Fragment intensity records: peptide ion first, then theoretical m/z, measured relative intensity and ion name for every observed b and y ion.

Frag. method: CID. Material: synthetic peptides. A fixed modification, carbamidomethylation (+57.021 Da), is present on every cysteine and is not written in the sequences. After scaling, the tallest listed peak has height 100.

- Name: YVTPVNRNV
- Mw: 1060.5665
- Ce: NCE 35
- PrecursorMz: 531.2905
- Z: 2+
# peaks
peak_mz=232.129 intensity=11 label=y2;
peak_mz=251.640 intensity=1 label=y4++;
peak_mz=263.139 intensity=39 label=b2;
peak_mz=301.174 intensity=2 label=y5++;
peak_mz=349.701 intensity=12 label=y6++;
peak_mz=364.187 intensity=56 label=b3;
peak_mz=388.230 intensity=3 label=y3;
peak_mz=400.225 intensity=75 label=y7++;
peak_mz=415.730 intensity=4 label=b7++;
peak_mz=449.759 intensity=9 label=y8++;
peak_mz=461.239 intensity=5 label=b4;
peak_mz=472.751 intensity=96 label=b8++;
peak_mz=502.273 intensity=7 label=y4;
peak_mz=560.308 intensity=1 label=b5;
peak_mz=601.342 intensity=2 label=y5;
peak_mz=674.351 intensity=1 label=b6;
peak_mz=698.394 intensity=100 label=y6;
peak_mz=799.442 intensity=70 label=y7;
peak_mz=830.452 intensity=10 label=b7;
peak_mz=898.510 intensity=1 label=y8;
peak_mz=944.495 intensity=7 label=b8

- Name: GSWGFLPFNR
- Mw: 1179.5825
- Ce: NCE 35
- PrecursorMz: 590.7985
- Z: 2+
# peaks
peak_mz=175.119 intensity=1 label=y1;
peak_mz=289.162 intensity=1 label=y2;
peak_mz=331.140 intensity=2 label=b3;
peak_mz=388.162 intensity=6 label=b4;
peak_mz=397.221 intensity=1 label=y6++;
peak_mz=425.732 intensity=1 label=y7++;
peak_mz=436.230 intensity=2 label=y3;
peak_mz=518.772 intensity=29 label=y8++;
peak_mz=533.283 intensity=100 label=y4;
peak_mz=535.230 intensity=19 label=b5;
peak_mz=562.288 intensity=8 label=y9++;
peak_mz=646.367 intensity=42 label=y5;
peak_mz=648.314 intensity=50 label=b6;
peak_mz=745.367 intensity=1 label=b7;
peak_mz=793.436 intensity=19 label=y6;
peak_mz=850.457 intensity=20 label=y7;
peak_mz=892.435 intensity=1 label=b8;
peak_mz=1006.478 intensity=3 label=b9;
peak_mz=1036.536 intensity=1 label=y8

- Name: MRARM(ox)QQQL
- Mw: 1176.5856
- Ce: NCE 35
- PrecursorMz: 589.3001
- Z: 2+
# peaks
peak_mz=258.147 intensity=5 label=b4++;
peak_mz=260.160 intensity=10 label=y2;
peak_mz=288.149 intensity=16 label=b2;
peak_mz=331.665 intensity=3 label=b5++;
peak_mz=359.186 intensity=2 label=b3;
peak_mz=395.694 intensity=10 label=b6++;
peak_mz=445.729 intensity=6 label=y7++;
peak_mz=459.723 intensity=42 label=b7++;
peak_mz=515.287 intensity=100 label=b4;
peak_mz=516.278 intensity=17 label=y4;
peak_mz=523.780 intensity=70 label=y8++;
peak_mz=662.323 intensity=4 label=b5;
peak_mz=663.313 intensity=6 label=y5;
peak_mz=790.381 intensity=6 label=b6;
peak_mz=819.414 intensity=8 label=y6;
peak_mz=890.451 intensity=26 label=y7

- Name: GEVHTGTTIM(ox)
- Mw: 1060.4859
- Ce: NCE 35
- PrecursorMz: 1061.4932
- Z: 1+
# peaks
peak_mz=380.185 intensity=1 label=y3;
peak_mz=423.199 intensity=6 label=b4;
peak_mz=481.233 intensity=1 label=y4;
peak_mz=524.246 intensity=16 label=b5;
peak_mz=538.254 intensity=1 label=y5;
peak_mz=581.268 intensity=4 label=b6;
peak_mz=639.302 intensity=10 label=y6;
peak_mz=682.315 intensity=18 label=b7;
peak_mz=776.361 intensity=22 label=y7;
peak_mz=783.363 intensity=23 label=b8;
peak_mz=875.429 intensity=45 label=y8;
peak_mz=896.447 intensity=100 label=b9

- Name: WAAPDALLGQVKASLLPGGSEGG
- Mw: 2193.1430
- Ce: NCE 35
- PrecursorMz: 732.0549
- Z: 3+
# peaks
peak_mz=258.124 intensity=1 label=b2;
peak_mz=262.103 intensity=1 label=y3;
peak_mz=329.161 intensity=2 label=b3;
peak_mz=349.135 intensity=1 label=y4;
peak_mz=406.157 intensity=1 label=y5;
peak_mz=426.214 intensity=1 label=b4;
peak_mz=463.178 intensity=1 label=y6;
peak_mz=541.241 intensity=3 label=b5;
peak_mz=560.231 intensity=79 label=y7;
peak_mz=586.320 intensity=4 label=y13++;
peak_mz=612.278 intensity=5 label=b6;
peak_mz=650.349 intensity=10 label=y14++;
peak_mz=661.367 intensity=7 label=b13++;
peak_mz=673.315 intensity=39 label=y8;
peak_mz=678.859 intensity=4 label=y15++;
peak_mz=704.883 intensity=39 label=b14++;
peak_mz=725.362 intensity=1 label=b7;
peak_mz=735.402 intensity=1 label=y16++;
peak_mz=761.425 intensity=43 label=b15++;
peak_mz=786.399 intensity=4 label=y9;
peak_mz=791.944 intensity=1 label=y17++;
peak_mz=817.967 intensity=100 label=b16++;
peak_mz=827.462 intensity=3 label=y18++;
peak_mz=838.446 intensity=5 label=b8;
peak_mz=866.493 intensity=4 label=b17++;
peak_mz=873.431 intensity=2 label=y10;
peak_mz=895.004 intensity=3 label=b18++;
peak_mz=895.467 intensity=3 label=b9;
peak_mz=923.515 intensity=7 label=b19++;
peak_mz=933.502 intensity=4 label=y20++;
peak_mz=944.468 intensity=4 label=y11;
peak_mz=967.031 intensity=3 label=b20++;
peak_mz=969.021 intensity=1 label=y21++;
peak_mz=1004.539 intensity=3 label=y22++;
peak_mz=1023.526 intensity=4 label=b10;
peak_mz=1031.552 intensity=11 label=b21++;
peak_mz=1060.063 intensity=1 label=b22++;
peak_mz=1072.563 intensity=2 label=y12;
peak_mz=1122.594 intensity=3 label=b11;
peak_mz=1171.632 intensity=1 label=y13;
peak_mz=1321.726 intensity=1 label=b13;
peak_mz=1356.712 intensity=1 label=y15;
peak_mz=1408.758 intensity=1 label=b14;
peak_mz=1521.842 intensity=1 label=b15;
peak_mz=1582.880 intensity=1 label=y17;
peak_mz=1634.927 intensity=1 label=b16

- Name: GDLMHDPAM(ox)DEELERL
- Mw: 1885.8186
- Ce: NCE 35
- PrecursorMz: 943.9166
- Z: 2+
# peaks
peak_mz=286.140 intensity=1 label=b3;
peak_mz=288.203 intensity=2 label=y2;
peak_mz=417.180 intensity=3 label=b4;
peak_mz=417.246 intensity=3 label=y3;
peak_mz=419.182 intensity=1 label=b8++;
peak_mz=492.699 intensity=1 label=b9++;
peak_mz=530.330 intensity=6 label=y4;
peak_mz=550.213 intensity=1 label=b10++;
peak_mz=554.239 intensity=15 label=b5;
peak_mz=561.261 intensity=1 label=y9++;
peak_mz=609.787 intensity=1 label=y10++;
peak_mz=614.734 intensity=1 label=b11++;
peak_mz=659.372 intensity=5 label=y5;
peak_mz=667.301 intensity=2 label=y11++;
peak_mz=669.266 intensity=77 label=b6;
peak_mz=679.255 intensity=2 label=b12++;
peak_mz=735.830 intensity=33 label=y12++;
peak_mz=766.319 intensity=2 label=b7;
peak_mz=788.415 intensity=22 label=y6;
peak_mz=801.350 intensity=11 label=y13++;
peak_mz=837.356 intensity=5 label=b8;
peak_mz=857.892 intensity=32 label=y14++;
peak_mz=878.369 intensity=13 label=b15++;
peak_mz=903.442 intensity=11 label=y7;
peak_mz=915.406 intensity=7 label=y15++;
peak_mz=984.391 intensity=3 label=b9;
peak_mz=1050.477 intensity=4 label=y8;
peak_mz=1099.418 intensity=13 label=b10;
peak_mz=1121.514 intensity=3 label=y9;
peak_mz=1218.567 intensity=100 label=y10;
peak_mz=1228.461 intensity=4 label=b11;
peak_mz=1333.594 intensity=29 label=y11;
peak_mz=1357.504 intensity=4 label=b12;
peak_mz=1470.588 intensity=9 label=b13;
peak_mz=1470.653 intensity=9 label=y12;
peak_mz=1599.630 intensity=2 label=b14;
peak_mz=1601.693 intensity=1 label=y13;
peak_mz=1714.777 intensity=1 label=y14;
peak_mz=1755.731 intensity=1 label=b15

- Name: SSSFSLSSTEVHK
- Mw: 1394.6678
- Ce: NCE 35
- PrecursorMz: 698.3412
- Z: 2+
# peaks
peak_mz=262.103 intensity=1 label=b3;
peak_mz=284.172 intensity=9 label=y2;
peak_mz=383.240 intensity=8 label=y3;
peak_mz=394.201 intensity=1 label=y7++;
peak_mz=409.172 intensity=4 label=b4;
peak_mz=450.743 intensity=1 label=y8++;
peak_mz=494.259 intensity=10 label=y9++;
peak_mz=496.204 intensity=6 label=b5;
peak_mz=512.283 intensity=10 label=y4;
peak_mz=567.793 intensity=17 label=y10++;
peak_mz=609.288 intensity=6 label=b6;
peak_mz=611.309 intensity=40 label=y11++;
peak_mz=613.330 intensity=18 label=y5;
peak_mz=625.288 intensity=3 label=b12++;
peak_mz=654.825 intensity=7 label=y12++;
peak_mz=783.352 intensity=1 label=b8;
peak_mz=787.394 intensity=100 label=y7;
peak_mz=884.400 intensity=1 label=b9;
peak_mz=900.479 intensity=39 label=y8;
peak_mz=987.511 intensity=55 label=y9;
peak_mz=1013.442 intensity=2 label=b10;
peak_mz=1112.511 intensity=6 label=b11;
peak_mz=1134.579 intensity=7 label=y10;
peak_mz=1221.611 intensity=6 label=y11;
peak_mz=1249.570 intensity=18 label=b12;
peak_mz=1308.643 intensity=1 label=y12

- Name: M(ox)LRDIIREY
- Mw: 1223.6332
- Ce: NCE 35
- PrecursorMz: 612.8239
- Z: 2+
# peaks
peak_mz=182.081 intensity=9 label=y1;
peak_mz=261.127 intensity=2 label=b2;
peak_mz=311.124 intensity=9 label=y2;
peak_mz=323.173 intensity=1 label=b5++;
peak_mz=379.715 intensity=1 label=b6++;
peak_mz=417.228 intensity=28 label=b3;
peak_mz=457.766 intensity=58 label=b7++;
peak_mz=467.225 intensity=35 label=y3;
peak_mz=482.764 intensity=5 label=y7++;
peak_mz=522.287 intensity=88 label=b8++;
peak_mz=532.255 intensity=100 label=b4;
peak_mz=539.306 intensity=7 label=y8++;
peak_mz=580.309 intensity=18 label=y4;
peak_mz=645.339 intensity=13 label=b5;
peak_mz=693.393 intensity=84 label=y5;
peak_mz=758.423 intensity=20 label=b6;
peak_mz=808.420 intensity=27 label=y6;
peak_mz=914.524 intensity=7 label=b7;
peak_mz=964.521 intensity=1 label=y7;
peak_mz=1043.567 intensity=2 label=b8;
peak_mz=1077.605 intensity=1 label=y8

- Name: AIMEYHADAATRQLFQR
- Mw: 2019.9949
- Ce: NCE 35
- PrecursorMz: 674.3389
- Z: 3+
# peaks
peak_mz=282.169 intensity=1 label=y4++;
peak_mz=303.178 intensity=1 label=y2;
peak_mz=316.169 intensity=2 label=b3;
peak_mz=346.198 intensity=1 label=y5++;
peak_mz=373.171 intensity=1 label=b6++;
peak_mz=424.248 intensity=2 label=y6++;
peak_mz=445.212 intensity=2 label=b4;
peak_mz=450.246 intensity=1 label=y3;
peak_mz=474.772 intensity=1 label=y7++;
peak_mz=510.291 intensity=1 label=y8++;
peak_mz=537.240 intensity=1 label=b10++;
peak_mz=545.809 intensity=34 label=y9++;
peak_mz=563.330 intensity=6 label=y4;
peak_mz=603.323 intensity=5 label=y10++;
peak_mz=608.275 intensity=5 label=b5;
peak_mz=638.841 intensity=18 label=y11++;
peak_mz=665.814 intensity=8 label=b12++;
peak_mz=691.389 intensity=2 label=y5;
peak_mz=707.371 intensity=39 label=y12++;
peak_mz=745.334 intensity=4 label=b6;
peak_mz=786.385 intensity=2 label=b14++;
peak_mz=788.903 intensity=39 label=y13++;
peak_mz=816.371 intensity=3 label=b7;
peak_mz=847.490 intensity=1 label=y6;
peak_mz=853.424 intensity=36 label=y14++;
peak_mz=859.920 intensity=1 label=b15++;
peak_mz=918.944 intensity=100 label=y15++;
peak_mz=931.398 intensity=8 label=b8;
peak_mz=948.537 intensity=1 label=y7;
peak_mz=975.486 intensity=1 label=y16++;
peak_mz=1002.435 intensity=1 label=b9;
peak_mz=1073.472 intensity=1 label=b10;
peak_mz=1090.612 intensity=1 label=y9;
peak_mz=1174.520 intensity=1 label=b11;
peak_mz=1276.676 intensity=1 label=y11

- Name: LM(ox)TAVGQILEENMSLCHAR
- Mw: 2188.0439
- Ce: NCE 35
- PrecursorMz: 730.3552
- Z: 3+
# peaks
peak_mz=246.156 intensity=1 label=y2;
peak_mz=261.127 intensity=4 label=b2;
peak_mz=272.126 intensity=1 label=y4++;
peak_mz=362.174 intensity=2 label=b3;
peak_mz=372.185 intensity=1 label=y6++;
peak_mz=383.215 intensity=2 label=y3;
peak_mz=433.212 intensity=3 label=b4;
peak_mz=494.726 intensity=4 label=y8++;
peak_mz=532.280 intensity=3 label=b5;
peak_mz=543.246 intensity=4 label=y4;
peak_mz=559.247 intensity=4 label=y9++;
peak_mz=589.301 intensity=2 label=b6;
peak_mz=623.769 intensity=4 label=y10++;
peak_mz=656.330 intensity=5 label=y5;
peak_mz=680.311 intensity=9 label=y11++;
peak_mz=717.360 intensity=5 label=b7;
peak_mz=736.853 intensity=2 label=y12++;
peak_mz=743.362 intensity=6 label=y6;
peak_mz=800.882 intensity=3 label=y13++;
peak_mz=829.393 intensity=45 label=y14++;
peak_mz=830.444 intensity=5 label=b8;
peak_mz=874.402 intensity=5 label=y7;
peak_mz=878.927 intensity=20 label=y15++;
peak_mz=914.446 intensity=22 label=y16++;
peak_mz=943.528 intensity=4 label=b9;
peak_mz=964.969 intensity=100 label=y17++;
peak_mz=988.445 intensity=6 label=y8;
peak_mz=1007.973 intensity=4 label=b18++;
peak_mz=1038.487 intensity=8 label=y18++;
peak_mz=1072.571 intensity=1 label=b10;
peak_mz=1117.488 intensity=2 label=y9;
peak_mz=1201.613 intensity=1 label=b11;
peak_mz=1246.530 intensity=1 label=y10;
peak_mz=1315.656 intensity=1 label=b12;
peak_mz=1359.614 intensity=1 label=y11;
peak_mz=1446.697 intensity=1 label=b13

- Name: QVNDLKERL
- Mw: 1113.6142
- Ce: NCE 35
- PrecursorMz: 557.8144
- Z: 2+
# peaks
peak_mz=228.134 intensity=12 label=b2;
peak_mz=273.174 intensity=1 label=y4++;
peak_mz=288.203 intensity=26 label=y2;
peak_mz=329.716 intensity=20 label=y5++;
peak_mz=342.177 intensity=5 label=b3;
peak_mz=387.229 intensity=9 label=y6++;
peak_mz=414.217 intensity=3 label=b7++;
peak_mz=417.246 intensity=49 label=y3;
peak_mz=444.251 intensity=47 label=y7++;
peak_mz=457.204 intensity=17 label=b4;
peak_mz=492.267 intensity=100 label=b8++;
peak_mz=493.785 intensity=16 label=y8++;
peak_mz=545.341 intensity=43 label=y4;
peak_mz=570.288 intensity=6 label=b5;
peak_mz=658.425 intensity=82 label=y5;
peak_mz=698.383 intensity=2 label=b6;
peak_mz=773.452 intensity=21 label=y6;
peak_mz=827.426 intensity=4 label=b7;
peak_mz=887.495 intensity=76 label=y7;
peak_mz=983.527 intensity=2 label=b8;
peak_mz=986.563 intensity=2 label=y8

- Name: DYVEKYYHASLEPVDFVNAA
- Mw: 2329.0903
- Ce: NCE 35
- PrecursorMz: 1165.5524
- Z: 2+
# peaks
peak_mz=374.203 intensity=1 label=y4;
peak_mz=378.166 intensity=1 label=b3;
peak_mz=507.209 intensity=3 label=b4;
peak_mz=521.272 intensity=4 label=y5;
peak_mz=635.304 intensity=2 label=b5;
peak_mz=636.299 intensity=2 label=y6;
peak_mz=685.325 intensity=1 label=b11++;
peak_mz=685.341 intensity=1 label=y13++;
peak_mz=735.367 intensity=1 label=y7;
peak_mz=749.846 intensity=2 label=b12++;
peak_mz=798.367 intensity=7 label=b6;
peak_mz=798.372 intensity=7 label=b13++;
peak_mz=832.420 intensity=43 label=y8;
peak_mz=847.907 intensity=2 label=b14++;
peak_mz=848.404 intensity=2 label=y15++;
peak_mz=905.420 intensity=10 label=b15++;
peak_mz=912.452 intensity=4 label=y16++;
peak_mz=961.430 intensity=23 label=b7;
peak_mz=961.463 intensity=23 label=y9;
peak_mz=976.973 intensity=2 label=y17++;
peak_mz=978.954 intensity=12 label=b16++;
peak_mz=1026.507 intensity=3 label=y18++;
peak_mz=1028.489 intensity=23 label=b17++;
peak_mz=1074.547 intensity=3 label=y10;
peak_mz=1085.510 intensity=21 label=b18++;
peak_mz=1098.489 intensity=25 label=b8;
peak_mz=1108.039 intensity=14 label=y19++;
peak_mz=1121.029 intensity=38 label=b19++;
peak_mz=1169.526 intensity=5 label=b9;
peak_mz=1232.616 intensity=5 label=y12;
peak_mz=1256.558 intensity=8 label=b10;
peak_mz=1369.642 intensity=43 label=b11;
peak_mz=1369.675 intensity=43 label=y13;
peak_mz=1498.685 intensity=100 label=b12;
peak_mz=1532.738 intensity=7 label=y14;
peak_mz=1595.738 intensity=1 label=b13;
peak_mz=1694.806 intensity=14 label=b14;
peak_mz=1695.801 intensity=11 label=y15;
peak_mz=1809.833 intensity=16 label=b15;
peak_mz=1823.896 intensity=1 label=y16;
peak_mz=1952.939 intensity=1 label=y17;
peak_mz=1956.901 intensity=2 label=b16

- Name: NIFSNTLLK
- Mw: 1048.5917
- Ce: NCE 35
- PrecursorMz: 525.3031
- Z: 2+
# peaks
peak_mz=147.113 intensity=1 label=y1;
peak_mz=228.134 intensity=21 label=b2;
peak_mz=260.197 intensity=1 label=y2;
peak_mz=338.205 intensity=1 label=y6++;
peak_mz=373.281 intensity=1 label=y3;
peak_mz=375.203 intensity=7 label=b3;
peak_mz=411.740 intensity=1 label=y7++;
peak_mz=462.235 intensity=1 label=b4;
peak_mz=468.282 intensity=2 label=y8++;
peak_mz=474.329 intensity=1 label=y4;
peak_mz=576.278 intensity=1 label=b5;
peak_mz=588.372 intensity=2 label=y5;
peak_mz=675.404 intensity=13 label=y6;
peak_mz=677.325 intensity=1 label=b6;
peak_mz=790.409 intensity=1 label=b7;
peak_mz=822.472 intensity=100 label=y7;
peak_mz=903.493 intensity=1 label=b8;
peak_mz=935.556 intensity=1 label=y8